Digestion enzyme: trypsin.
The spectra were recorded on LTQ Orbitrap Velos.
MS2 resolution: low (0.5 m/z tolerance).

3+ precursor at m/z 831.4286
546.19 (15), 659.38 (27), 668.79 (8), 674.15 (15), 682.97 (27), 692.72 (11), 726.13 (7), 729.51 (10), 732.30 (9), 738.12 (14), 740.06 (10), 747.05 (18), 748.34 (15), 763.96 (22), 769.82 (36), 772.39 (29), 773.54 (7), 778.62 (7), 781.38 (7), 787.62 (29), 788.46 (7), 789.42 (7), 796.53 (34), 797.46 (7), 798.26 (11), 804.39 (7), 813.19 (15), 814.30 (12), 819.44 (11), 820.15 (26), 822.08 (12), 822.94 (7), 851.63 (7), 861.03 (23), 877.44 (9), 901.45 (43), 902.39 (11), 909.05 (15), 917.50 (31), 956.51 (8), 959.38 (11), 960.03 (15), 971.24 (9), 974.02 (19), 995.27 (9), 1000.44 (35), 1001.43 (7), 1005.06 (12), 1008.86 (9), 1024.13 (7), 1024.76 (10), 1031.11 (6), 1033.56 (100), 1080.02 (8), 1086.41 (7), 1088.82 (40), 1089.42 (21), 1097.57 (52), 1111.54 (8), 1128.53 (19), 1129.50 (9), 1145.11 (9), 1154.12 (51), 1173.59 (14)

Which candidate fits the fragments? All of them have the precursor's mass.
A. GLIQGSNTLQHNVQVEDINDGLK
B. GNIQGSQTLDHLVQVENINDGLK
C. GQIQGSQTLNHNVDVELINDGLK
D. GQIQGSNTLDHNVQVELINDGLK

The answer is D.

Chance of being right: 0.99
Ions assigned: 546.19: y5, 659.38: y6, 772.39: y7, 901.45: y8, 1000.44: y9, 1128.53: y10, 740.06: y13^2, 1005.06: y18^2, 1033.56: y19^2, 1097.57: y20^2, 1154.12: y21^2, 769.82: y21^3, 682.97: b13^2, 747.05: b14^2, 796.53: b15^2, 861.03: b16^2, 917.50: b17^2, 974.02: b18^2, 1031.11: b19^2, 1088.82: b20^2, 1173.59: b22^2, 1111.54: y10-NH3, 773.54: y7+i, 902.39: y8+i, 1001.43: y9+i, 1129.50: y10+i